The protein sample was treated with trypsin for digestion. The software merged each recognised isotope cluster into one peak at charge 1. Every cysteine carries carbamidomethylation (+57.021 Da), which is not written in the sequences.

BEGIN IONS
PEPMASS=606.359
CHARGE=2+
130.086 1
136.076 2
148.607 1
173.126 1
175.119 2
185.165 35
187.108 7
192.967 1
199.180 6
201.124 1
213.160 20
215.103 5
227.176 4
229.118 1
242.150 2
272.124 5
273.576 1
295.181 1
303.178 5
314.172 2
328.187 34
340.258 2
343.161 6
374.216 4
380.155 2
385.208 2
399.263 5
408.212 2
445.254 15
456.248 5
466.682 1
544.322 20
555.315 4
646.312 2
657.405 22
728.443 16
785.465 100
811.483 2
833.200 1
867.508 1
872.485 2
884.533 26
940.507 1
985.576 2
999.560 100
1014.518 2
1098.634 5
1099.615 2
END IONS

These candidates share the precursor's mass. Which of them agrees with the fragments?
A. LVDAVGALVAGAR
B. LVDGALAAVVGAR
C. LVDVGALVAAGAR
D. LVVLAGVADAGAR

Answer: C

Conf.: 99%
Interpreted peaks:
y1 175.119
a2 185.165
VD-28 internal 187.108
b2 213.160
VD internal 215.103
GAL internal 242.150
DVG internal 272.124
y3 303.178
VDV internal 314.172
b3 328.187
DVGA internal 343.161
y4 374.216
y5 445.254
y6 544.322
b6 555.315
y7 657.405
y8 728.443
y9 785.465
y10-17 867.508
y10 884.533
y11 999.560
y12 1098.634